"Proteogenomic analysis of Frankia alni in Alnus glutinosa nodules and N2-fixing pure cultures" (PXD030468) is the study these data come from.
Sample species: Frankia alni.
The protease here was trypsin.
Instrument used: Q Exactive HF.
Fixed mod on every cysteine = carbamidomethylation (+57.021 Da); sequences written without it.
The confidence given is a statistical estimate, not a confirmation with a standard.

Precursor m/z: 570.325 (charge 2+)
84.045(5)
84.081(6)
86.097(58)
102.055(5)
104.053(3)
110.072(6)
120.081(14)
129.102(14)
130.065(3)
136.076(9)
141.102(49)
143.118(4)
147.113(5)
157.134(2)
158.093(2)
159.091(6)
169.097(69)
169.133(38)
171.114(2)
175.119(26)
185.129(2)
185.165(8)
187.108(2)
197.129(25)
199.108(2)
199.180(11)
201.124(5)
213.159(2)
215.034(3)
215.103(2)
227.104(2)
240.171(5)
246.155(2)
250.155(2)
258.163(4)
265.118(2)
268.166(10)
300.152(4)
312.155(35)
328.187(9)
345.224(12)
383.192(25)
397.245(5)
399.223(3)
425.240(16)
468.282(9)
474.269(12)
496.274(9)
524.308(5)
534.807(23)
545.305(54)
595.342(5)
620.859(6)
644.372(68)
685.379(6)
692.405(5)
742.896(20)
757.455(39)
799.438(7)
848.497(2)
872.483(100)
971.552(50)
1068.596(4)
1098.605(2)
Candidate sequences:
1. APVDLVAEVAR, probability 99%
Modifications: none
Molecular formula: C50H86N14O16
Monoisotopic mass: 1138.6346 Da
Explained intensity: 84%
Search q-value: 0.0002
Source protein: Pyridoxal 5'-phosphate synthase subunit PdxS (pdx1, Q0RNV1)
Location: 207-217
Fragment ions:
84.045(5) "Imm-E-H2O"
84.081(6) "unassigned"
86.097(58) "Imm-L/I"
102.055(5) "Imm-E"
104.053(3) "unassigned"
110.072(6) "unassigned"
120.081(14) "unassigned"
129.102(14) "unassigned"
130.065(3) "unassigned"
136.076(9) "unassigned"
141.102(49) "a2"
143.118(4) "VA-CO internal"
147.113(5) "unassigned"
157.134(2) "unassigned"
158.093(2) "y1-NH3"
159.091(6) "unassigned"
169.097(69) "b2"
169.133(38) "PV-CO internal"
171.114(2) "VA internal"
175.119(26) "y1"
185.129(2) "unassigned"
185.165(8) "LV-CO internal"
187.108(2) "VD-CO internal"
197.129(25) "PV internal"
199.108(2) "unassigned"
199.180(11) "unassigned"
201.124(5) "unassigned"
213.159(2) "LV internal"
215.034(3) "unassigned"
215.103(2) "VD internal"
227.104(2) "unassigned"
240.171(5) "a3"
246.155(2) "y2"
250.155(2) "b3-H2O"
258.163(4) "unassigned"
265.118(2) "unassigned"
268.166(10) "b3"
300.152(4) "unassigned"
312.155(35) "PVD internal"
328.187(9) "VDL internal"
345.224(12) "y3"
383.192(25) "b4"
397.245(5) "unassigned"
399.223(3) "DLVA internal"
425.240(16) "PVDL internal"
468.282(9) "a5"
474.269(12) "y4"
496.274(9) "b5"
524.308(5) "PVDLV internal"
534.807(23) "y10²⁺"
545.305(54) "y5"
595.342(5) "b6"
620.859(6) "unassigned"
644.372(68) "y6"
685.379(6) "unassigned"
692.405(5) "unassigned"
742.896(20) "unassigned"
757.455(39) "y7"
799.438(7) "unassigned"
848.497(2) "unassigned"
872.483(100) "y8"
971.552(50) "y9"
1068.596(4) "y10"
1098.605(2) "unassigned"